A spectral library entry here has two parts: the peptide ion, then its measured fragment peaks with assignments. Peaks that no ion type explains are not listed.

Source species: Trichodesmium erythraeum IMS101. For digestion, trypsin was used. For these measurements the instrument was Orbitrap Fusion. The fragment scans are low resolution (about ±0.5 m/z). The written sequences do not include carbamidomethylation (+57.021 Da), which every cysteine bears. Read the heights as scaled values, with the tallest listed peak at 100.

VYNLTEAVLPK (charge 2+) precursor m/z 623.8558
136.1  96 (imm Y)
147.0  19 (y1)
226.1  24 (y2-18)
235.1  100 (a2)
244.1  80 (y2)
263.0  37 (b2)
357.1  37 (y3)
358.2  9 (y3 iso1)
377.1  31 (b3)
378.1  10 (b3 iso1)
527.2  17 (y5)
656.3  13 (y6)
757.3  68 (y7)
758.3  32 (y7 iso1)
870.4  18 (y8)
872.4  17 (b8-18)
984.4  25 (y9)
Reliability: very strong